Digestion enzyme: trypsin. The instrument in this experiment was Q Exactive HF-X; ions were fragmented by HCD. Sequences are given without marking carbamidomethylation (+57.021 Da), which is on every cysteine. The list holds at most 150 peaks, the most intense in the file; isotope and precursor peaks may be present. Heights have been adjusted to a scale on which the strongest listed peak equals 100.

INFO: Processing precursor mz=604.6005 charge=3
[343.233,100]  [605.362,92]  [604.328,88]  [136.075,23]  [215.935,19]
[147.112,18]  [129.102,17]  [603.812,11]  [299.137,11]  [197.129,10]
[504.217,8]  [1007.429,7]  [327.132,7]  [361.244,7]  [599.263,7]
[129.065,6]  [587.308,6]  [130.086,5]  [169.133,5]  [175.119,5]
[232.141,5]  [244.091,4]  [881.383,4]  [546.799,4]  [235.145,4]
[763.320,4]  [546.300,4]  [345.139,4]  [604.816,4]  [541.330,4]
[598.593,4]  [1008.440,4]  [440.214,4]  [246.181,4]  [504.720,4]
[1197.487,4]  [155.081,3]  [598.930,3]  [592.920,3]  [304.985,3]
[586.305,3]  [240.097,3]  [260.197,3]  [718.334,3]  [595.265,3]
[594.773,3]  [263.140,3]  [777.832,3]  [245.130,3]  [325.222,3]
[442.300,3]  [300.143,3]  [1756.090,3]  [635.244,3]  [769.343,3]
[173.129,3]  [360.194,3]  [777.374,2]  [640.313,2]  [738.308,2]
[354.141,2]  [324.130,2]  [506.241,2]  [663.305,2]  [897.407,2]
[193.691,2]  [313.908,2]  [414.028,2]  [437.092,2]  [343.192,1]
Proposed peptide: EQNDKPYCHSCFVK
Certainty: 99%
Modified residues: only the fixed ones
Chemical formula: C77H114N22O25S2
Explained intensity: 19%
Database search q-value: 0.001
Order not shown by the fragments: E1-D4, P6-C8, S10-C11
Peaks accounted for: 129.102 -> y1-H2O; 130.086 -> y1-NH3; 136.075 -> Imm-Y; 147.112 -> y1; 197.129 -> y3^2; 240.097 -> b2-H2O; 246.181 -> y2; 299.137 -> b5-H2O^2; 354.141 -> b3-H2O; 598.593 -> p-H2O^3; 598.930 -> p-H2O^3 isotope; 599.263 -> y9^2; 640.313 -> y5; 663.305 -> y10^2; 769.343 -> y12-NH3^2; 777.374 -> y6